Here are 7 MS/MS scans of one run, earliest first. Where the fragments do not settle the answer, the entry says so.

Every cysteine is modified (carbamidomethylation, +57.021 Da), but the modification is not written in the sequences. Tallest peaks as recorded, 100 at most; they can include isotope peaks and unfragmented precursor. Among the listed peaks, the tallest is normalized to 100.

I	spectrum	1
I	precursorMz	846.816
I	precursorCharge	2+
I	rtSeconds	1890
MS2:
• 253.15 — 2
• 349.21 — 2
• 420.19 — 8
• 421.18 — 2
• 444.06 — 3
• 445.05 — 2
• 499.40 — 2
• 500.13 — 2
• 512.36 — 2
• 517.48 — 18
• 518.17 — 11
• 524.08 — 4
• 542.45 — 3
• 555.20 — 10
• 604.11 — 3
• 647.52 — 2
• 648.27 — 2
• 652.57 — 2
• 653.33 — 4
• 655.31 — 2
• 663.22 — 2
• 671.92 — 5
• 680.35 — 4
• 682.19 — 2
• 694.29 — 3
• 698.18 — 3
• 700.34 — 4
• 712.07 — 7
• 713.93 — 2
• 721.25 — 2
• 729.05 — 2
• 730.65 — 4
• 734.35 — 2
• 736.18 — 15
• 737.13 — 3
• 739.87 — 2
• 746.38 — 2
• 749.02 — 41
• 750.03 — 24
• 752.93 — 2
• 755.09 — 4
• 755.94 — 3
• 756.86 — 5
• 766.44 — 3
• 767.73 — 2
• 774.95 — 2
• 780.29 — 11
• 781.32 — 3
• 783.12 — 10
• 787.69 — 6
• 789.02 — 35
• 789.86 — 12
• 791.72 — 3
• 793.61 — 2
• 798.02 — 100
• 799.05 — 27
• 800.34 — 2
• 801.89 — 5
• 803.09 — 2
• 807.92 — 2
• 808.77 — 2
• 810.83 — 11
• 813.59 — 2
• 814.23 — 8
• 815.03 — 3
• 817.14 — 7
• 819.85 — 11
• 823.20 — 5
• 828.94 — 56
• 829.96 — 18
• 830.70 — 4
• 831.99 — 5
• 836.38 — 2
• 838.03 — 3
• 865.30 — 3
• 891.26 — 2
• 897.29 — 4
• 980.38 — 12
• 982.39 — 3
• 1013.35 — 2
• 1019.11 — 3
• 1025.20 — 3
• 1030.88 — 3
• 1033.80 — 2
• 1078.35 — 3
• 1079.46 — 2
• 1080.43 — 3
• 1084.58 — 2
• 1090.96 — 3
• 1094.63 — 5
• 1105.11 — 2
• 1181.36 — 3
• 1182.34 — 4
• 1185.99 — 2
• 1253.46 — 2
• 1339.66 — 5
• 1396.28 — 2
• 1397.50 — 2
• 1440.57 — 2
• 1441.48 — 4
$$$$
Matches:
1. HDTSASTQS[Phospho]T[Phospho]PASSR, 0.65
2. HDTSAST[Phospho]QST[Phospho]PASSR, 0.15
3. HDTSAS[Phospho]TQST[Phospho]PASSR, 0.10
Localization is not certain.
Species: Mus musculus
Peak assignments for the leading candidate: 349.21 = y3 | 420.19 = y4 | 421.18 = y4 13C | 517.48 = y5 | 680.35 = y6-18 | 698.18 = y6 | 700.34 = b7 | 798.02 = parent-98^2 | 865.30 = y7 | 897.29 = b9-98 | 1078.35 = b10-98 | 1079.46 = b10-98 13C | 1181.36 = y10 | 1440.57 = y13

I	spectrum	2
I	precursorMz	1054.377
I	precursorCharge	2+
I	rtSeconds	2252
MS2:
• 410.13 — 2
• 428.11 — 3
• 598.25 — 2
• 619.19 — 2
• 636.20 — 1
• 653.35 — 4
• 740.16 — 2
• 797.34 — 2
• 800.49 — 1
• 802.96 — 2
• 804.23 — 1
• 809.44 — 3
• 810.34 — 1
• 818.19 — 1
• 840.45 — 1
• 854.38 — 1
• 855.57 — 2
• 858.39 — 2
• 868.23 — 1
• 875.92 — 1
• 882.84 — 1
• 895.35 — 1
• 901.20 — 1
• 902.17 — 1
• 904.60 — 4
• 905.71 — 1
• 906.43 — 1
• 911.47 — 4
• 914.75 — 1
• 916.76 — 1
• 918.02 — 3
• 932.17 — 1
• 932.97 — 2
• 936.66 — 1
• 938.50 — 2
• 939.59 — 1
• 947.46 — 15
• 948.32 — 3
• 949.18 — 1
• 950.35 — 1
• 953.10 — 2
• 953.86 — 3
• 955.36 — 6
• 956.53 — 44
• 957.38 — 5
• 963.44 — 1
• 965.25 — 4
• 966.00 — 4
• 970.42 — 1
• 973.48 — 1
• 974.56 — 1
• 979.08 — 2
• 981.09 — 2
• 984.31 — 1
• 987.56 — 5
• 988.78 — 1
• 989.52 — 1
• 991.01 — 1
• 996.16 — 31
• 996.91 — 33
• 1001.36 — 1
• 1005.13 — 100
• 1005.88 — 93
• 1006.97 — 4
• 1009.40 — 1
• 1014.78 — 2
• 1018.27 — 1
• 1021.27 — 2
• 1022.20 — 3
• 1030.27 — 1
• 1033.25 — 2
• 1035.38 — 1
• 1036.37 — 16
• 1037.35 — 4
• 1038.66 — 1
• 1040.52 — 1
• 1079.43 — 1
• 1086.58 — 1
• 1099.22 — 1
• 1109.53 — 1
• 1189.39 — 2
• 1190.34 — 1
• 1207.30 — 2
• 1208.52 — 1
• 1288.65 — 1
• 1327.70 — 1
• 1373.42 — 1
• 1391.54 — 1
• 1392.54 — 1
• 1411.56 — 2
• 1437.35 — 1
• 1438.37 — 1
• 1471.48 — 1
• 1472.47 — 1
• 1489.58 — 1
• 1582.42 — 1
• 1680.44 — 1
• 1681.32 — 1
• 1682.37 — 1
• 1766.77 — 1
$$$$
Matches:
1. AMGDEDS[Phospho]DES[Phospho]GGGSPKPSPK, 0.85
2. AMGDEDS[Phospho]DESGGGS[Phospho]PKPSPK, 0.10
Localization is not certain.
PTMs: phosphorylation on S7 and phosphorylation on S10
Species: Mus musculus
Peak assignments for the leading candidate: 428.11 = y4 | 619.19 = b6 | 653.35 = y6 | 797.34 = y8 | 904.60 = y18-98^2 | 911.47 = y10 | 1005.13 = parent-98^2 | 1099.22 = b10-98 | 1582.42 = b16-98

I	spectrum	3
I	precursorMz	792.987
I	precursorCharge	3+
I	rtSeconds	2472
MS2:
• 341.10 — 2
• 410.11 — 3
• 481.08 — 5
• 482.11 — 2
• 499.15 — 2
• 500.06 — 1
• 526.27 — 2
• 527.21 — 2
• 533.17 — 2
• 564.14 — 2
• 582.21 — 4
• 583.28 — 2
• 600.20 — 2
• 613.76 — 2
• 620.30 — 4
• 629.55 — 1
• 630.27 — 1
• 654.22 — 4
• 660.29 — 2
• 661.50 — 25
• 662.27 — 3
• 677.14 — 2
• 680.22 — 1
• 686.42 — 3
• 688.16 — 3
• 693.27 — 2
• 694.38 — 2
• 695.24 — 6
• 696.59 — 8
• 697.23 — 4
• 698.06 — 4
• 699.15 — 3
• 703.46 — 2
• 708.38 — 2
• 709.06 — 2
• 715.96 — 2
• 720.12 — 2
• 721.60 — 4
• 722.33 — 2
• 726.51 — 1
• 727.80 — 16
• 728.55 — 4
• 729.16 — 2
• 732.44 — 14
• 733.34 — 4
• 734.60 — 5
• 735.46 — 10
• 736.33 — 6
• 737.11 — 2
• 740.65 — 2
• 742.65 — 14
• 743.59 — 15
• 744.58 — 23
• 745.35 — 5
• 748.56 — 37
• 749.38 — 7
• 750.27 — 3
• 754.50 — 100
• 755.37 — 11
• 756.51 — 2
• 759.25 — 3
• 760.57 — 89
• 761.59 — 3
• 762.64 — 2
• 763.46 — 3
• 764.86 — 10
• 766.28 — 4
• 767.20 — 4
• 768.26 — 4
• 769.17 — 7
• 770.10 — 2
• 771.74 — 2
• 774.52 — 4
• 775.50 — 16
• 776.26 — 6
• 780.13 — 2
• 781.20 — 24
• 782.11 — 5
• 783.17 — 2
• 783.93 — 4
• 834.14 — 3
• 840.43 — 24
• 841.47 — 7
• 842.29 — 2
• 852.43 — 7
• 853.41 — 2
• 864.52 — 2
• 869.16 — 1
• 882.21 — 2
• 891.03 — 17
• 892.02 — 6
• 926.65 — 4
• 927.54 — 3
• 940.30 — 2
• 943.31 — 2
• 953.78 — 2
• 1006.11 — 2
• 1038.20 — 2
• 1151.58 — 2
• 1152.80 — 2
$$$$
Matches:
1. EGDGS[Phospho]ATTDAAPATS[Phospho]PKAEEPSK, 0.55
2. EGDGS[Phospho]ATTDAAPATSPKAEEPS[Phospho]K, 0.15
3. EGDGS[Phospho]ATTDAAPAT[Phospho]SPKAEEPSK, 0.10
4. anything else, 0.20
Localization is not certain.
Species: Mus musculus
Peak assignments for the leading candidate: 600.20 = b7-98 | 660.29 = y6 | 661.50 = y12^2 | 732.44 = y14^2 | 760.57 = parent-98^3 | 781.20 = b8-18 or y15-18^2 | 840.43 = y16^2 | 891.03 = y17^2

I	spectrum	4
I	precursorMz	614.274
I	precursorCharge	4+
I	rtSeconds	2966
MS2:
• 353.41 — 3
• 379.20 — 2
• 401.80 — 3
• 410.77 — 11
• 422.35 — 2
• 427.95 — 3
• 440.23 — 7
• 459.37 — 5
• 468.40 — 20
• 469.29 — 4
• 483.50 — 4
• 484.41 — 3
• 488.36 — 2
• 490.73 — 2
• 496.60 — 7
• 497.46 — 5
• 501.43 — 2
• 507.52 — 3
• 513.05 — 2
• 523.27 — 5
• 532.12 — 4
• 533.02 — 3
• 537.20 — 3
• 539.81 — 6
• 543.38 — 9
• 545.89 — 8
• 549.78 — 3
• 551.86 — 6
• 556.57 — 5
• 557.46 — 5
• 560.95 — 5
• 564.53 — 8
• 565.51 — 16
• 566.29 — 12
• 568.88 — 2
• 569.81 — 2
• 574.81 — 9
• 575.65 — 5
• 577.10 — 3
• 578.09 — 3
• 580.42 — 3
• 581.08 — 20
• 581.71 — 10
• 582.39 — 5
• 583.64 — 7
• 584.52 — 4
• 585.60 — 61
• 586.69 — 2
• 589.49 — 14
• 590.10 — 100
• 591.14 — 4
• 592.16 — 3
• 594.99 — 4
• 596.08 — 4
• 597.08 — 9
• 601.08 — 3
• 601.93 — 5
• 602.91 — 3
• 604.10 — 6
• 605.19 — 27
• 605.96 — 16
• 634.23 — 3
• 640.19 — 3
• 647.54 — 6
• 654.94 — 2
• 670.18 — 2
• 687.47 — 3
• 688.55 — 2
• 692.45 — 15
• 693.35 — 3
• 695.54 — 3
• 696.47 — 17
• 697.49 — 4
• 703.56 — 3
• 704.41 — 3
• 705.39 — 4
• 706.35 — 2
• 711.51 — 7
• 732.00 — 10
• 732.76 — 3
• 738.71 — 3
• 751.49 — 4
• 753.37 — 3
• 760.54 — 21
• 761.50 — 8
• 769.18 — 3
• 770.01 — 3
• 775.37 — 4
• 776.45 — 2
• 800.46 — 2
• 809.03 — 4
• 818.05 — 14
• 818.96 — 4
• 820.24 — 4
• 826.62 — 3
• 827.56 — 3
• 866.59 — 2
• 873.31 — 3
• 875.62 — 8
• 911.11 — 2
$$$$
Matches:
1. LQHTGPADDGATRS[Phospho]PS[Phospho]IDSIQK, 0.40
2. LQHTGPADDGATRS[Phospho]PSIDS[Phospho]IQK, 0.30
3. LQHTGPADDGAT[Phospho]RS[Phospho]PSIDSIQK, 0.10
4. LQHTGPADDGATRSPS[Phospho]IDS[Phospho]IQK, 0.10
Localization is not certain.
Species: Mus musculus
Peak assignments for the leading candidate: 379.20 = b3 | 410.77 = b8^2 | 468.40 = b9^2 | 537.20 = b5 | 590.10 = parent-98^4 | 597.08 = y10-98^2 | 696.47 = y11^2 | 705.39 = b7 | 706.35 = b7 13C | 732.00 = y12^2 | 760.54 = y13^2 | 818.05 = y14^2 | 875.62 = y15^2

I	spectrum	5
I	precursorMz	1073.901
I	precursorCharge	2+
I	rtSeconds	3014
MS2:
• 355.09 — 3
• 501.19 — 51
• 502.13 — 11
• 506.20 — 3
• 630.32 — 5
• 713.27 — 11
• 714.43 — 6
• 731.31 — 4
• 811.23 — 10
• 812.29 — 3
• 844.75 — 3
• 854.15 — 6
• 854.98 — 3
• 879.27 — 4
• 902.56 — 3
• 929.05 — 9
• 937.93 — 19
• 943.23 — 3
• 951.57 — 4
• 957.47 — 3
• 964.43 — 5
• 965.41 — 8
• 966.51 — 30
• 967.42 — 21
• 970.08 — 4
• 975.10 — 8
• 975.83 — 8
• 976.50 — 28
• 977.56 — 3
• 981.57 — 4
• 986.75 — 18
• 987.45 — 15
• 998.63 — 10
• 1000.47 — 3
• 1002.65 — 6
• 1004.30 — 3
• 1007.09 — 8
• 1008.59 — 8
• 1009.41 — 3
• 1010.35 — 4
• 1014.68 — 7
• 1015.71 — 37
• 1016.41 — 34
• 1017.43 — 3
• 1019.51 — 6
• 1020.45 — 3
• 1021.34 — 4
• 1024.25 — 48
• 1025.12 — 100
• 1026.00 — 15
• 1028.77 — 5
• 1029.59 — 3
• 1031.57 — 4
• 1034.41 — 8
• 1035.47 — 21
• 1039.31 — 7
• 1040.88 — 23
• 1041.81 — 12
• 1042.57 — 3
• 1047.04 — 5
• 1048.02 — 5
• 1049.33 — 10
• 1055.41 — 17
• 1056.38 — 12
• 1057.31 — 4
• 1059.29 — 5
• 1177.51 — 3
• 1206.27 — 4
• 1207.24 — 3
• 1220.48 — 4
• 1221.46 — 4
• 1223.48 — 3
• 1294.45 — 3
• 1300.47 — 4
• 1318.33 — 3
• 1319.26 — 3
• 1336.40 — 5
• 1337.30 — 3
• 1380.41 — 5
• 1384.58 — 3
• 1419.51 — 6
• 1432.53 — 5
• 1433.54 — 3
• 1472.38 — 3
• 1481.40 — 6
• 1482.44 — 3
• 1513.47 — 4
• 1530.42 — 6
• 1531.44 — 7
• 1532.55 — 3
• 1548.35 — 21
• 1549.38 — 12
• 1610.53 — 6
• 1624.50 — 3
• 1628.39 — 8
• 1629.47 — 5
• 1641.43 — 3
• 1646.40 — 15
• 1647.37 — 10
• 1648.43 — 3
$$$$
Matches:
1. SSPAYCTS[Phospho]SSDIT[Phospho]EPEQK, 0.35
2. SSPAYCTSS[Phospho]SDIT[Phospho]EPEQK, 0.30
3. SSPAYCT[Phospho]SSSDIT[Phospho]EPEQK, 0.15
4. SSPAYCTSSS[Phospho]DIT[Phospho]EPEQK, 0.10
Localization is not certain.
Species: Mus musculus
Peak assignments for the leading candidate: 501.19 = y4 | 502.13 = y4 13C | 506.20 = b5 | 630.32 = y5 | 713.27 = y6-98 | 714.43 = y6-98 13C | 811.23 = y6 | 812.29 = y6 13C | 937.93 = y16-98^2 | 986.75 = y16^2 | 1010.35 = b10-98 | 1025.12 = parent-98^2 | 1039.31 = y8 | 1223.48 = b11 | 1318.33 = b12-18 | 1336.40 = b12 | 1337.30 = b12 13C | 1380.41 = y11 | 1419.51 = b13-98 | 1481.40 = y12 | 1482.44 = y12 13C | 1548.35 = b14-98 | 1549.38 = b14-98 13C | 1624.50 = y13-17 | 1628.39 = b14-18 | 1629.47 = b14-18 13C | 1641.43 = y13 | 1646.40 = b14 | 1647.37 = b14 13C

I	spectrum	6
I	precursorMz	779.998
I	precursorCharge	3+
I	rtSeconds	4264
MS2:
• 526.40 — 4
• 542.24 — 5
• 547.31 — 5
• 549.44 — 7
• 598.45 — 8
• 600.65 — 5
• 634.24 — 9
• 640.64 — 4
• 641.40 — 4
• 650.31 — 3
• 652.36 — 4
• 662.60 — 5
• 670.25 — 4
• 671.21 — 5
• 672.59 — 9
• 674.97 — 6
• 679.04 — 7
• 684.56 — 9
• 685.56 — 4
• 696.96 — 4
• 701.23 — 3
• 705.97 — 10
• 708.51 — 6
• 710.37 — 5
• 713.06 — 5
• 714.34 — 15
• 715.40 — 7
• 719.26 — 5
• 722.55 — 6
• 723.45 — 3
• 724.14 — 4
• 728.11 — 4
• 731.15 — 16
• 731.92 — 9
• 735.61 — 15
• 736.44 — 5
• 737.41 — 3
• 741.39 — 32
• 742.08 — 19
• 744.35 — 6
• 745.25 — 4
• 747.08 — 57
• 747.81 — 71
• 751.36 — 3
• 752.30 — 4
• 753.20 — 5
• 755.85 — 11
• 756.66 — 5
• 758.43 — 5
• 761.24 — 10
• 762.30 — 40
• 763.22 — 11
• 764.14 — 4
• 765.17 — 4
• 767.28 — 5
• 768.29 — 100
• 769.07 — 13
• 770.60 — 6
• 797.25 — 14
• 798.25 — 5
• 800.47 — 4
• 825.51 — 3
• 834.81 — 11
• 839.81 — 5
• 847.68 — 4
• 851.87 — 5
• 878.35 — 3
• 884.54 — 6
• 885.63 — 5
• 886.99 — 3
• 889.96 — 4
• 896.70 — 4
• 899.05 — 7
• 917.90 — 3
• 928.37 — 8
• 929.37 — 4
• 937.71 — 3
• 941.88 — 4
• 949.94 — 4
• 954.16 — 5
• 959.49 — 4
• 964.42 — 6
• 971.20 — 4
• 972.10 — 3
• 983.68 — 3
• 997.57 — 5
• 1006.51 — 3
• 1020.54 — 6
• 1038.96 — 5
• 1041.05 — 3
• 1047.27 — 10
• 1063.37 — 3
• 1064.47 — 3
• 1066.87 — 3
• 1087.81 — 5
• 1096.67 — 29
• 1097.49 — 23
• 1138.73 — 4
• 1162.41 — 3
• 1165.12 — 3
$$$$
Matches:
1. VAELEEEQSQGS[Phospho]SSYSDWVK, 0.35
2. VAELEEEQSQGSS[Phospho]SYSDWVK, 0.25
3. VAELEEEQSQGSSS[Phospho]YSDWVK, 0.15
4. VAELEEEQSQGSSSYS[Phospho]DWVK, 0.10
Localization is not certain.
Species: Mus musculus
Peak assignments for the leading candidate: 542.24 = b5 | 547.31 = y4 | 634.24 = y5 | 671.21 = b6 | 684.56 = b12^2 | 705.97 = y12^2 | 747.81 = parent-98^3 | 762.30 = b14-18^2 | 797.25 = y6 | 798.25 = y6 13C | 834.81 = y14^2 | 928.37 = b8 | 929.37 = b8 13C | 1047.27 = b18^2 or b19-98^2 | 1096.67 = b19^2

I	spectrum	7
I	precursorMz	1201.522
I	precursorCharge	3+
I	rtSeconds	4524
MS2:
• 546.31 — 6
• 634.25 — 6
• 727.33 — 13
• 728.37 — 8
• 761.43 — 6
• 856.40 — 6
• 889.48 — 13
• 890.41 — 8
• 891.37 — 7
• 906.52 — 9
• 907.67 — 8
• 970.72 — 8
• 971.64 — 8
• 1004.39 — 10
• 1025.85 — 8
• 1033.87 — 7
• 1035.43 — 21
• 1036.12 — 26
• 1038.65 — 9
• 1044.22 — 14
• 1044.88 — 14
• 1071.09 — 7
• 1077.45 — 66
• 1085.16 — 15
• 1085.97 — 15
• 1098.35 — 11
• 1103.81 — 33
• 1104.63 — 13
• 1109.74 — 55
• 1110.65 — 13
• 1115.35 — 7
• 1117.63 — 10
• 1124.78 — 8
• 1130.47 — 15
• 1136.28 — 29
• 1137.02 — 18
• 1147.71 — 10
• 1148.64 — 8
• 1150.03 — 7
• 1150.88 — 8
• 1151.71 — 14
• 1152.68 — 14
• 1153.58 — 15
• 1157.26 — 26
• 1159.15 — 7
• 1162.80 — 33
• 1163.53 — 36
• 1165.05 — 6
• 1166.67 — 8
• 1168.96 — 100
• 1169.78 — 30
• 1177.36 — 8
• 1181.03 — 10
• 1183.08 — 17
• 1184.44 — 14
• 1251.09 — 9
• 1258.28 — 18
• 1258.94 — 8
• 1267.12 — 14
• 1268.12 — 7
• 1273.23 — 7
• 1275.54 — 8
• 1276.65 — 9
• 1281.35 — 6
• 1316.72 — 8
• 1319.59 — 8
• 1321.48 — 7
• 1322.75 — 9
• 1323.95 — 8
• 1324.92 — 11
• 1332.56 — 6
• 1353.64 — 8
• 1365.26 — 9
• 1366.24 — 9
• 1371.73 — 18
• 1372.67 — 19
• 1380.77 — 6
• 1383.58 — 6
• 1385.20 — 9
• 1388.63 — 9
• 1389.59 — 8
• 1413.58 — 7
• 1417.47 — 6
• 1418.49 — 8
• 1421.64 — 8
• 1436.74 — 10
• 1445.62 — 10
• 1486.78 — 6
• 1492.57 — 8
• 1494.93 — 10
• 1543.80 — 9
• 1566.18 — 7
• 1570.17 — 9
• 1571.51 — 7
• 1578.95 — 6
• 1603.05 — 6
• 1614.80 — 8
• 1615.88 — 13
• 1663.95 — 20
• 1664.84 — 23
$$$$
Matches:
1. EM[Oxidation]PGSNIES[Phospho]S[Phospho]PEVEERPAVLSALDQSQSQPSK, 0.65
2. EM[Oxidation]PGS[Phospho]NIESS[Phospho]PEVEERPAVLSALDQSQSQPSK, 0.25
3. EM[Oxidation]PGS[Phospho]NIES[Phospho]SPEVEERPAVLSALDQSQSQPSK, 0.05
Localization is not certain.
Species: Mus musculus
Peak assignments for the leading candidate: 546.31 = y5 | 727.33 = b7-18 | 761.43 = y7 | 856.40 = b8-18 | 889.48 = y8 | 890.41 = y8 13C | 906.52 = y17^2 | 1004.39 = y9 | 1035.43 = y19^2 | 1077.45 = y29^3 | 1085.16 = y20^2 | 1109.74 = y30^3 | 1115.35 = b20-98^2 | 1117.63 = y10 | 1159.15 = b21-98^2 | 1168.96 = parent-98^3 | 1251.09 = b23-98^2 | 1275.54 = y12 | 1365.26 = y24^2 | 1371.73 = y13-17 | 1372.67 = b25-98^2 | 1380.77 = y25-98^2 | 1388.63 = y13 | 1389.59 = y13 13C | 1417.47 = b12-17 | 1421.64 = b25^2 | 1566.18 = y29-98^2 | 1663.95 = y30^2

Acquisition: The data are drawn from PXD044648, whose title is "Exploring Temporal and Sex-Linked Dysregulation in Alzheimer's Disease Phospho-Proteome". Sampled organism(s): Mus musculus. Recorded for this sample: material: hippocampus; time: 9 months of age; extract: TiO2-enriched phosphopeptides. The digest was prepared with trypsin. Mass spectrometer: LTQ Orbitrap Elite. Fragmentation method: CID. Expect fragment mass errors of up to 0.5 m/z.